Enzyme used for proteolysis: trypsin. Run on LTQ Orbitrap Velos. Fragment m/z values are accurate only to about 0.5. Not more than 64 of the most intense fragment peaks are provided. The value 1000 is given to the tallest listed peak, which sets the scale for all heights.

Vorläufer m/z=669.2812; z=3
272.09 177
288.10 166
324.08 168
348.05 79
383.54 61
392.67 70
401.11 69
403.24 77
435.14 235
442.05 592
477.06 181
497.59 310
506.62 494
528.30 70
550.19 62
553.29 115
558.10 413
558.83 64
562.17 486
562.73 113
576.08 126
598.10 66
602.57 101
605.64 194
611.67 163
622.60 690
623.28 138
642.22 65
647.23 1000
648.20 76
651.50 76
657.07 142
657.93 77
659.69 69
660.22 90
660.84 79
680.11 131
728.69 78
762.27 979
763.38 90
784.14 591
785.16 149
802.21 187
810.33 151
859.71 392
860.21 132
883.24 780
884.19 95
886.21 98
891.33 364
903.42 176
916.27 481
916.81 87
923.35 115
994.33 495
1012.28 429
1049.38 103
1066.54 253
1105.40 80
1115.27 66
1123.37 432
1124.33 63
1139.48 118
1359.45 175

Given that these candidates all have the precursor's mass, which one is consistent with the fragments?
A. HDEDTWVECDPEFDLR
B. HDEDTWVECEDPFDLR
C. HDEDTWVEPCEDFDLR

Answer: B, HDEDTWVECEDPFDLR. In terms of matched b and y ions, the counts are 22 for A, 28 for B and 19 for C.

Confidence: 99%
Peak labels: 288.10: y2, 324.08: y5++, 392.67: b6++, 403.24: y3, 442.05: b7++, 497.59: y8++, 506.62: b8++, 550.19: y4, 553.29: y9-H2O++, 558.10: b9++, 562.17: y9++, 598.10: b5, 611.67: y10++, 622.60: b10++, 647.23: y5, 648.20: y5 13C, 680.11: b11++, 728.69: b12++, 762.27: y6, 763.38: y6 13C, 784.14: b6, 785.16: b6 13C, 802.21: b13++, 859.71: b14++, 883.24: b7, 884.19: b7 13C, 891.33: y7, 916.27: b15++, 994.33: y8, 1012.28: b8, 1105.40: y9-H2O, 1115.27: b9, 1123.37: y9, 1124.33: y9 13C, 1359.45: b11